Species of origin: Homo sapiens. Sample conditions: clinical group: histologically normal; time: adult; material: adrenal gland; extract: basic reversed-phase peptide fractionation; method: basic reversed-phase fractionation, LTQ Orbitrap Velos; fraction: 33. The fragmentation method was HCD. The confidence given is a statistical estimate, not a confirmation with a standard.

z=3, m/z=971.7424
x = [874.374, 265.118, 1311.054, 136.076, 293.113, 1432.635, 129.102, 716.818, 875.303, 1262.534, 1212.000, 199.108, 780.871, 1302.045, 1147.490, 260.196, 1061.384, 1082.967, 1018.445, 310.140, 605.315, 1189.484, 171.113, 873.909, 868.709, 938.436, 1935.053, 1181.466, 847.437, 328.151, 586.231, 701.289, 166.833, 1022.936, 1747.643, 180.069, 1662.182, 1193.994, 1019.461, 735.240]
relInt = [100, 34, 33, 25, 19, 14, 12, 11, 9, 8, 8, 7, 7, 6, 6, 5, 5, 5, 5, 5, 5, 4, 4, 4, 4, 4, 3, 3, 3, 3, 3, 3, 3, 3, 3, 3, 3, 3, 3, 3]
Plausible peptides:
1) YEPTEEEC[+57.0215]EWKPDEEDEISEELK (confidence 0.99)
Molecular formula: C124H181N27O52S; Mass error: -0.5 ppm; Share of listed intensity explained: 86%; Species: Homo sapiens; Measured neutral mass: 2912.205 Da; Order taken from the database: Y1-E2, P12-D16, E17-I18, S19-E21, L22-K23
Fragment annotation: y21+++ = 874.374, a2 = 265.118, y21++ = 1311.054, Imm-Y = 136.076, b2 = 293.113, y12 = 1432.635, y1-H2O = 129.102, y12++ = 716.818, y20++ = 1262.534, y19++ = 1212.000, PT internal = 199.108, y13++ = 780.871, y21-H2O++ = 1302.045, y18++ = 1147.490, y2 = 260.196, y17++ = 1082.967, y16++ = 1018.445, EPT-H2O internal = 310.140, y5 = 605.315, b19-H2O++ = 1189.484, PT-CO internal = 171.113, y14++ = 873.909, y15++ = 938.436, y7 = 847.437, EPT internal = 328.151